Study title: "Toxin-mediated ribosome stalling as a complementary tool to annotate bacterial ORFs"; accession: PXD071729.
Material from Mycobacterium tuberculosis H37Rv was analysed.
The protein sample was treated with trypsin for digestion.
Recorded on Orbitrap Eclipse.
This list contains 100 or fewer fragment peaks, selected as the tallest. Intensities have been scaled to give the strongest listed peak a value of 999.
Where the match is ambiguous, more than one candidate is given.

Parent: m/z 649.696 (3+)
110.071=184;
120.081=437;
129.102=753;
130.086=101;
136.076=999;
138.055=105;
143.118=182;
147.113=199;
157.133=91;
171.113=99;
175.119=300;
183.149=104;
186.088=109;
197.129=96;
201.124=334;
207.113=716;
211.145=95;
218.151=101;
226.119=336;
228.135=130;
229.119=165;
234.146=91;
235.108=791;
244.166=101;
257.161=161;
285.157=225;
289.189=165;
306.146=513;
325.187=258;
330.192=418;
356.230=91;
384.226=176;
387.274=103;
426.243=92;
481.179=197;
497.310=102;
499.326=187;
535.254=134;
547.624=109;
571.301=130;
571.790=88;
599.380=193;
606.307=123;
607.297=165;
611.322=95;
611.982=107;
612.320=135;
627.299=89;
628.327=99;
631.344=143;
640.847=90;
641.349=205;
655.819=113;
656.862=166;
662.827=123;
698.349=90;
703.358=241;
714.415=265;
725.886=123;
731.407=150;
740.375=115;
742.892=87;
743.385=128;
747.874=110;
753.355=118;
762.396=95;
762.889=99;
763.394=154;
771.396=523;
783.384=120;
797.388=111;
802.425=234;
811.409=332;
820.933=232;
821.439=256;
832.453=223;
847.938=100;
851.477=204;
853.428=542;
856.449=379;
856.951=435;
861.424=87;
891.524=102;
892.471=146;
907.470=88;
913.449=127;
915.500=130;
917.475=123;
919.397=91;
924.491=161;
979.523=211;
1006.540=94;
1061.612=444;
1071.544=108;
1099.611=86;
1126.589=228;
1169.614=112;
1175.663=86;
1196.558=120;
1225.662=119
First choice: AGGVVIPQVFFTNSGQVVK (prob. 0.90)
Elemental formula: C90H143N23O25; Bond coverage: 10 of 18; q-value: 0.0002; From protein: DNA-binding protein Rv2175c (Rv2175c, O53509); Taxon: Mycobacterium tuberculosis; Stretches of unproven order: A1-G3, P7-Q8, N13-V18
Peak identities: imm. F 120.081, y1-H2O 129.102, y1-NH3 130.086, y1 147.113, b3 186.088, a4 257.161, b4 285.157, a5 356.230, b5 384.226, b6 497.310, y13 2+ 725.886, y7 731.407, y8 832.453, y9 979.523, y10 1126.589, y11 1225.662
Likely also present: YAAVGGDHNPIHTNPIAAK (3+, m/z 649.33): y2 218.151, b2 235.108, y3 289.189, b3 306.146, y5 499.326, y7 714.415, y8 851.477, y10 1061.612, y11 1175.663